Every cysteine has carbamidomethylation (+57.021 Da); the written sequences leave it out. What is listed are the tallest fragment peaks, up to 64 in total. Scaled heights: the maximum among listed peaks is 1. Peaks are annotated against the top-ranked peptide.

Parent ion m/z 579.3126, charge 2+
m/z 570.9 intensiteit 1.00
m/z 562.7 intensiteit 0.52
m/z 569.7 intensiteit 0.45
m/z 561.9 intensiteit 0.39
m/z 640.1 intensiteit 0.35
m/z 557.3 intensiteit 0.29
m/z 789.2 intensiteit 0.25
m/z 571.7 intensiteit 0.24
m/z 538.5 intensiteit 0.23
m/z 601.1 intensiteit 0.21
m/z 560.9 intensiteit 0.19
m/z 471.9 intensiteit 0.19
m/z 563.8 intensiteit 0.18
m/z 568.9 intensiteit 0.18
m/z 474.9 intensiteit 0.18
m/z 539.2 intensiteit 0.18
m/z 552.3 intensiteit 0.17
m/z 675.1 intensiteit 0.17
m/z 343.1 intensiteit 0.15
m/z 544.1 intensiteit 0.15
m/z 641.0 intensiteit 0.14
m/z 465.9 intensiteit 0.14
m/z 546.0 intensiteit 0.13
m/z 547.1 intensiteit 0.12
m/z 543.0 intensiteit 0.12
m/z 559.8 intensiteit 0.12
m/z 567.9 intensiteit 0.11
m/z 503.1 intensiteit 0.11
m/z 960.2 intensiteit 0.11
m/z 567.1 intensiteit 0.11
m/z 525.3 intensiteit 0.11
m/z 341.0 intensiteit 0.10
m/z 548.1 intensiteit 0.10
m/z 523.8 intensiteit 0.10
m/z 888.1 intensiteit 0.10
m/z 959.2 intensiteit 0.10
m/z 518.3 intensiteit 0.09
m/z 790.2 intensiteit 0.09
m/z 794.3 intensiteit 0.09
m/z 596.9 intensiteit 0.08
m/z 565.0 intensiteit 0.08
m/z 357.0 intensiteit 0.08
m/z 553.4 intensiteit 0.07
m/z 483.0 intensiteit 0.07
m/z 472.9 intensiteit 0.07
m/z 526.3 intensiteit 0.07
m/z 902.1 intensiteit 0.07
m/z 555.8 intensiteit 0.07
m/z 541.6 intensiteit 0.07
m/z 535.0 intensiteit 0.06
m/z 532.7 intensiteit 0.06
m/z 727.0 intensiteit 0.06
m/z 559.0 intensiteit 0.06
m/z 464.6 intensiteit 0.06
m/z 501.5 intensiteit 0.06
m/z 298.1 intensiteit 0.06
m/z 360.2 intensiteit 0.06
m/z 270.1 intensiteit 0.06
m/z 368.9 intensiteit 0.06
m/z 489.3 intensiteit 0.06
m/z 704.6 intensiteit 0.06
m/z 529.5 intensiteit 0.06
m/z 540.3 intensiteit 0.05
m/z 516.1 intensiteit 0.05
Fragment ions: 270.1 (b3), 341.0 (a4), 343.1 (y4-NH3), 360.2 (y4), 368.9 (b4), 465.9 (b5-NH3), 474.9 (y5), 483.0 (b5), 544.1 (y6-H2O), 561.9 (y6), 675.1 (y7), 789.2 (y8), 790.2 (y8 isotope), 888.1 (y9), 959.2 (y10)
Top candidate: PTAVNLSDAAAK
Conf.: near certain, 99%
PTMs: none
Precursor mass error: +1.6 ppm
Bonds covered: 7 of 11
Stretches of unproven order: P1-T2, A9-K12

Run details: The proteins had been digested by trypsin. Peptides were fragmented with CID. MS2 resolution: low (0.5 m/z tolerance).